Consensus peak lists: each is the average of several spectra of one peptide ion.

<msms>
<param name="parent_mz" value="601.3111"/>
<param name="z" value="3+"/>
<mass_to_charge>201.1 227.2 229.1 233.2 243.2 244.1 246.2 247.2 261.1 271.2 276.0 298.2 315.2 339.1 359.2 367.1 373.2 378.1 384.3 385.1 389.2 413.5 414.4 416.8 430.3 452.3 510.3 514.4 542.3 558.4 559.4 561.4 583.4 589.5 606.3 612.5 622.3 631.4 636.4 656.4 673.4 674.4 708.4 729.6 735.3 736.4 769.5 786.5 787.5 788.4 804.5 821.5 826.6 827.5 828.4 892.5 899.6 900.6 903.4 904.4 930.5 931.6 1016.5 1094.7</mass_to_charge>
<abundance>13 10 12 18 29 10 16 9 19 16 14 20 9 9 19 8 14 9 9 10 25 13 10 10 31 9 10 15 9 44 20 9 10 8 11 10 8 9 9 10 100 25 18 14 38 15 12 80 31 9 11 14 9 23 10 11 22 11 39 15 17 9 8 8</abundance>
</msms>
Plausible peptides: {"VM[+15.9949]MIDEPAILDQAIAR": 0.70, "VMM[+15.9949]IDEPAILDQAIAR": 0.30}
Species: Escherichia coli
Peak labels, assuming the first:
229.1 b2-H2O or y2-NH3
246.2 y2
359.2 y3
378.1 b3
430.3 y4
452.3 b8++
558.4 y5
559.4 y5 M+1
606.3 b5
656.4 y12++ or y6-NH3
673.4 y6
674.4 y6 M+1
735.3 b6
736.4 b6 M+1
786.5 y7
787.5 y7 M+1
899.6 y8
900.6 y8 M+1
903.4 b8
904.4 b8 M+1
1016.5 b9

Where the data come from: Source species: Escherichia coli. Peptides were fragmented with HCD. Fragments were measured at unit resolution, so match them within 0.5 m/z.